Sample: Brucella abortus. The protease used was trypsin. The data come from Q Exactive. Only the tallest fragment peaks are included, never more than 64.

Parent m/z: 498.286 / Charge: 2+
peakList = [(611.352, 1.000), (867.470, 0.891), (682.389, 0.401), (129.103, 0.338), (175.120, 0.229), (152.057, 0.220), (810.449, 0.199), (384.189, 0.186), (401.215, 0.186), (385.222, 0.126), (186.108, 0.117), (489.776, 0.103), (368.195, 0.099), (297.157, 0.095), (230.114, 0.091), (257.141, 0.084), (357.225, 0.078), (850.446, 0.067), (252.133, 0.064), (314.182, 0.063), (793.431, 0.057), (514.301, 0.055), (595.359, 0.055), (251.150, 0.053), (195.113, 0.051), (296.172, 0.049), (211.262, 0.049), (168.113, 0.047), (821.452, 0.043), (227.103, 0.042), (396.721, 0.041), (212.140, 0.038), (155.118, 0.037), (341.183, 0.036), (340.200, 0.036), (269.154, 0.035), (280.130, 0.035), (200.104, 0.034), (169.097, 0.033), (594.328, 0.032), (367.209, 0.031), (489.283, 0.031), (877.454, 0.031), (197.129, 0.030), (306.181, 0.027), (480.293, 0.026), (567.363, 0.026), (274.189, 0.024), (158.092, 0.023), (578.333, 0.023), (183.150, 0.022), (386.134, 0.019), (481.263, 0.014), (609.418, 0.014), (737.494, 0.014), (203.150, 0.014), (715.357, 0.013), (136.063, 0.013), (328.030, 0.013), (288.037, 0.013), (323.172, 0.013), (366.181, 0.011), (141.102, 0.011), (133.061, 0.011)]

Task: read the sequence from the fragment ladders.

For precursor m/z 498.286 and charge 2+: neutral mass 994.557 Da.

y series (read from the C-terminus; start 19.018, water plus a proton):
y1 175.120: +156.102 = R
y3 401.215: +226.095 = possibly E + P
y4 514.301: +113.086 = L/I
y5 611.352: +97.051 = P
y6 682.389: +71.037 = A
y7 810.449: +128.060 = Q
y8 867.470: +57.021 = G
MH+ - last y ion: 128.09 = K

b series, read from the N-terminus, beginning at a proton (1.007):
b? 314.182: +313.175 = an unassigned stretch
b? 385.222: +71.040 = A
b? 595.359: +210.137 = possibly L/I + P
b? 821.452: +226.093 = possibly E + P
Last b ion to whole peptide (MH+, less water): 156.10 = R

Together the steps give KGQAPL[226.093]R, with each open stretch written as its mass. Leu and Ile weigh the same, so both are written L.

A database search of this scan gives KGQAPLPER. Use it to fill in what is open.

PE weighs 226.095, for the gap of 226.093.
The whole peptide comes to 994.556 Da, against 994.557 measured.

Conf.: 99%
Peak assignments: {"y1-NH3": 158.092, "b2-H2O": 168.113, "b2-NH3": 169.097, "y1": 175.120, "internal-QA": 200.104, "internal-PE": 227.103, "b3-H2O": 296.172, "b3-NH3": 297.157, "y5++": 306.181, "b3": 314.182, "a4": 357.225, "b4-H2O": 367.209, "b4-NH3": 368.195, "y3-NH3": 384.189, "b4": 385.222, "y7-H2O++": 396.721, "y3": 401.215, "parent-H2O++": 489.283, "parent-NH3++": 489.776, "y4": 514.301, "a6": 567.363, "b6-NH3": 578.333, "y5-NH3": 594.328, "b6": 595.359, "y5": 611.352, "y6": 682.389, "y7": 810.449, "b8": 821.452, "y8-NH3": 850.446, "y8": 867.470}